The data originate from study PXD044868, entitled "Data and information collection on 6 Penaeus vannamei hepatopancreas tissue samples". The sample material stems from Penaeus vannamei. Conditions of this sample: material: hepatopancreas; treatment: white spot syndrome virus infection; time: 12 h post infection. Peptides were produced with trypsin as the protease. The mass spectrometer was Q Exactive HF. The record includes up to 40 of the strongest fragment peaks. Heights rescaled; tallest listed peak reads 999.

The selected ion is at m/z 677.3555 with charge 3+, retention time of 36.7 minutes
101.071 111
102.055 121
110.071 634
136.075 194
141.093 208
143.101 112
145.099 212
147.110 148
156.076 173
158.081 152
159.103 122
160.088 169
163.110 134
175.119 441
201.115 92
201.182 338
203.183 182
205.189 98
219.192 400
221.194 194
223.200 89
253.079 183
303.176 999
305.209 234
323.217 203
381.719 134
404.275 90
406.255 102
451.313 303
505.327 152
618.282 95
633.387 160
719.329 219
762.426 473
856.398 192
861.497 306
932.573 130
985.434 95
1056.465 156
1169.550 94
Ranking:
1. (itraq8)-TVQEVIAEHTEADQR 0.99
Mods: an iTRAQ 8-plex tag on the N-terminus | Elemental formula: C78[13C]7H140N25[15N]O31 | Theoretical neutral mass: 2029.0383 Da | Mass error: +3.1 ppm | Intensity explained: 51% | Cleavages seen: 11 of 14 | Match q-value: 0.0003 | Protein: Bromo domain-containing protein (C7M84_004691, A0A3R7N411) | Residues: 558-572 | Order taken from the database: E8-H9, E11-D13
Peak identities:
Imm-Q: 101.071
Imm-E: 102.055
Imm-H: 110.071
y1: 175.119
y2: 303.176
cleaved tag: 305.209
b1: 406.255
b2: 505.327
y5: 618.282
b3: 633.387
y6: 719.329
b4: 762.426
b5: 861.497
y8: 985.434
y9: 1056.465
y10: 1169.550